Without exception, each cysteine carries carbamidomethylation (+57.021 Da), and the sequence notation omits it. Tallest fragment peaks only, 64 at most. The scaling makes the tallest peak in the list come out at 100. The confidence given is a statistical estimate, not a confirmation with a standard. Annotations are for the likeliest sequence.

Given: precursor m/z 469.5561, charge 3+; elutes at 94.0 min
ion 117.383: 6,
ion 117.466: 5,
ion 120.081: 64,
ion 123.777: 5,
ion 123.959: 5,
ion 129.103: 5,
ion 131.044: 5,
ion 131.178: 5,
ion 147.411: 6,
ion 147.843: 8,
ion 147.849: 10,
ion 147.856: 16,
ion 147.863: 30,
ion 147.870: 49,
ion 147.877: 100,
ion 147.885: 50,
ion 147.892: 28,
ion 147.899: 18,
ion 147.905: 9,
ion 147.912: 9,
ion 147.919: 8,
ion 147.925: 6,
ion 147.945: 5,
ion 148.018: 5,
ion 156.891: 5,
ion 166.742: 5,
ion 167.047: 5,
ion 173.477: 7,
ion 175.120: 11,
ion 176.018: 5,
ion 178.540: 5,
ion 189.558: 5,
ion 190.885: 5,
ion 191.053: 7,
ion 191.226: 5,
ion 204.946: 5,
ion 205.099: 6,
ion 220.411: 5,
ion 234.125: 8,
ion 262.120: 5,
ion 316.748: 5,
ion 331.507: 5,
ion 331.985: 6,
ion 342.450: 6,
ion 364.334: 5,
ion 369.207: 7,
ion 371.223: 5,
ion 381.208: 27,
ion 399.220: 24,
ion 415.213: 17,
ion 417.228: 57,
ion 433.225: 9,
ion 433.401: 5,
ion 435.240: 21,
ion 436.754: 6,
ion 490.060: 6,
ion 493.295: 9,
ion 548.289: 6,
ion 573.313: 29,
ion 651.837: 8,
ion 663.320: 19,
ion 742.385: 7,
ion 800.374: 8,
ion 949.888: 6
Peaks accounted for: y1 +R 175.120, y4 +EML 548.289, y5 +D 663.320, y6 +H 800.374, b2 +FG 205.099, immonium F 120.081
Proposed peptide: FGVAMTHDEMLR - good, 90%
Modifications: none; Formula: C60H95N17O18S2; Precursor error: -1.3 ppm; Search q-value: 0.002; Organism: Nitratidesulfovibrio vulgaris; Neutral mass: 1405.646 Da; Order not fixed by the main ion series: F1-G2, V3-T6, E9-L11

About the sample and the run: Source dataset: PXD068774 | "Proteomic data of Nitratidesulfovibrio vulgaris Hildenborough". Biological source: Nitratidesulfovibrio vulgaris str. Hildenborough. The sample: strain: Hildenborough DSM 644; material: whole cell pellet; treatment: no sulfamethoxazole; dose: 0 µM; medium: hydrogen, acetate, sulfate; time: day 31, late stationary phase; extract: tryptic digest of crude extract. The digestion used trypsin. Recorded with HCD fragmentation (instrument: Orbitrap Fusion).